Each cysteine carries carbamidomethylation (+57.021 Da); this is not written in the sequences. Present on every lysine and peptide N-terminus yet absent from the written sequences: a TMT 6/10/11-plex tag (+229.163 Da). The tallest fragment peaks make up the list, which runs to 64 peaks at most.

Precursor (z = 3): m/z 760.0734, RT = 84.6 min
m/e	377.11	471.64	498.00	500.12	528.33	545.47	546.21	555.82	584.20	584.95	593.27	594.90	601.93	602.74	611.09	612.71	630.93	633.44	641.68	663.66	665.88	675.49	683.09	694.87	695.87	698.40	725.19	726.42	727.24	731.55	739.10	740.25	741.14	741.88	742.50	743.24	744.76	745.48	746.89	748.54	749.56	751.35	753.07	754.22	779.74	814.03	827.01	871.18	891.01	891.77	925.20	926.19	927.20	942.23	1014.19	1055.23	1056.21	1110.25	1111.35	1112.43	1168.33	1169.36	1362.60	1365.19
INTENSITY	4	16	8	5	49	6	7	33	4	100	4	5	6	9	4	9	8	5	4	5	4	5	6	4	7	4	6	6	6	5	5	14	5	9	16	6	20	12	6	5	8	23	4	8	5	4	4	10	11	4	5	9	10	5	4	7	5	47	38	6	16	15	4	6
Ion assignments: b10++ at 471.64, y3 at 498.00, b4 at 500.12, b11++ at 528.33, y9++ at 555.82, b12++ at 584.95, y4 at 611.09, y10++ at 612.71, y5 at 740.25, y5 isotope at 741.14, b18++ at 891.01, y18++ at 925.20, b10 at 942.23, y9 at 1110.25, y9 isotope at 1111.35, b12 at 1168.33
ID: AGAAGSLGAGLIPVSSELCYR
Conf.: 0.99
Mods: only the fixed ones
Precursor mass error: -0.3 ppm
Share of listed intensity explained: 52%
Cleavages seen: 8 of 20
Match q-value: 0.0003
Protein: Phosphatidylinositol 3,4,5-trisphosphate-dependent Rac exchanger 1 protein (Prex1, Q69ZK0)
Location: 1545-1565
Taxon: Mus musculus
Precursor neutral mass: 2277.198 Da
Residues the ladder does not order: A1-A3, G5-G10, P13-S16, C19-R21

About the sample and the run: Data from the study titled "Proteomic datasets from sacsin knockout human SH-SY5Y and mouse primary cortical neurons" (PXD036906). Taxon: Mus musculus. Enzyme: trypsin. How were the ions fragmented? By CID. Low-resolution MS/MS; allow 0.5 m/z on fragment masses.